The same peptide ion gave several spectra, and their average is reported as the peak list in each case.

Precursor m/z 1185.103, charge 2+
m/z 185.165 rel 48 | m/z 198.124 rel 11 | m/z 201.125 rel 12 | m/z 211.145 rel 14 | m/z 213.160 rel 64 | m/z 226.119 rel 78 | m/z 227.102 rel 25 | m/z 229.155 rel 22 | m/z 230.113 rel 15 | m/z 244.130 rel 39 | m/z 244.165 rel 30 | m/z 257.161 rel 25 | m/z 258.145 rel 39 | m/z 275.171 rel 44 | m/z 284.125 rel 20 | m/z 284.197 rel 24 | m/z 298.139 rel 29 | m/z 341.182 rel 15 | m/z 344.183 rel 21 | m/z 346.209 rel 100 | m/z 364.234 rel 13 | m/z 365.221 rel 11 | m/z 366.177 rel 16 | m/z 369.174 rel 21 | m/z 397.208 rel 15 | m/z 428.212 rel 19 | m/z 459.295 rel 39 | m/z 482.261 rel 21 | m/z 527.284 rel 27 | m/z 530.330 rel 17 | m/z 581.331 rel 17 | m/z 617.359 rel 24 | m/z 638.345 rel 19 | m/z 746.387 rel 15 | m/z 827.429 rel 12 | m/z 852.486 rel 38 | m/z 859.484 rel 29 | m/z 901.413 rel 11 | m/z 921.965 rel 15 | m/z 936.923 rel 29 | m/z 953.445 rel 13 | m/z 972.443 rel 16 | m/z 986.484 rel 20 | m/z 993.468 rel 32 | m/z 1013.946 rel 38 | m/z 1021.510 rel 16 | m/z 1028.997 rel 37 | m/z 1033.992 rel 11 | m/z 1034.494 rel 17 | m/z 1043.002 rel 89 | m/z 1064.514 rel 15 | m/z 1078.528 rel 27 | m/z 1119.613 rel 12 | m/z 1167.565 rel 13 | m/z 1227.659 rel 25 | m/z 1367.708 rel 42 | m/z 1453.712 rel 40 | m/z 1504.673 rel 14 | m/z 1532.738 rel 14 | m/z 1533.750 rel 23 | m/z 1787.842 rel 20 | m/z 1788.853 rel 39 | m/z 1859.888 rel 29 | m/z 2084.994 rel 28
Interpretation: LVAPQACWPEAALVAECSALAQK, probability 90%
Modifications: none; Molecular formula: C105H169N27O31S2; Monoisotopic mass: 2368.1919 Da; Share of listed intensity explained: 31%; Bond coverage: 7 of 22; Order not shown by the fragments: L1-V2, P4-C17, Q22-K23
Fragment ions: 185.165: a2+, 213.160: b2+, 257.161: y2-H2O+, 258.145: y2-NH3+, 275.171: y2+, 284.197: b3+, 298.139: internal PEA, 346.209: y3+, 369.174: internal PEAA, 459.295: y4+, 482.261: internal PEAAL, 530.330: y5+, 581.331: internal PEAALV, 617.359: y6+, 1034.494: y20-H2O++

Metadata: Taxon: Escherichia coli. The peptide ions were fragmented by HCD.